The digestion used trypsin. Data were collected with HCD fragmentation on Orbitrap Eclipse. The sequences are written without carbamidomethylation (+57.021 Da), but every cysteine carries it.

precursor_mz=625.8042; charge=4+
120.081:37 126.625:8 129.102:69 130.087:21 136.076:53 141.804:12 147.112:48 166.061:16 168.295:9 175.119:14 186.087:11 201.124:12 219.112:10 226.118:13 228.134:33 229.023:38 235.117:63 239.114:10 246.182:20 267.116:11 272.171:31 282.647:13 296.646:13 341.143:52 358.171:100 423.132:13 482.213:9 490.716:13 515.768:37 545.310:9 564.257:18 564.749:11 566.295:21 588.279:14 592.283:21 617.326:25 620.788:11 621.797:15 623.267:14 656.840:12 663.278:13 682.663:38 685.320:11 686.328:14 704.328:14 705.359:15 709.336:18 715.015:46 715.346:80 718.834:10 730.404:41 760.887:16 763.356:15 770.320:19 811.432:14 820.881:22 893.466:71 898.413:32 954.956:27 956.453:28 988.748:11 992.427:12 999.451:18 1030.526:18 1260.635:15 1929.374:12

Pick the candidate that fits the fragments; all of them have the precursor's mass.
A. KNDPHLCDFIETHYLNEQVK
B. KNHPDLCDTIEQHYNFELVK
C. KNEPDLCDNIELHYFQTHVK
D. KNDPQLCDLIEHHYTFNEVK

KNDPHLCDFIETHYLNEQVK (A).

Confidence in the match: near certain
Identified fragments:
- 147.112: y1
- 246.182: y2
- 617.326: y5
- 730.404: y6
- 893.466: y7
- 1030.526: y8
- 515.768: y8²⁺
- 566.295: y9²⁺
- 1260.635: y10
- 760.887: y12²⁺
- 898.413: y14²⁺
- 954.956: y15²⁺
- 682.663: y16³⁺
- 715.015: y17³⁺
- 358.171: b3
- 592.283: b5
- 296.646: b5²⁺
- 705.359: b6
- 490.716: b8²⁺
- 564.257: b9²⁺
- 620.788: b10²⁺
- 685.320: b11²⁺
- 999.451: b16²⁺
- 129.102: y1-H2O
- 130.087: y1-NH3
- 226.118: b2-NH3
- 341.143: b3-NH3
- 219.112: b4-H2O²⁺
- 228.134: internal LN
- 235.117: internal PH
- 239.114: internal TH
- 423.132: internal CDF
- 120.081: imm(F)
- 136.076: imm(Y)
- 715.346: y17³⁺+i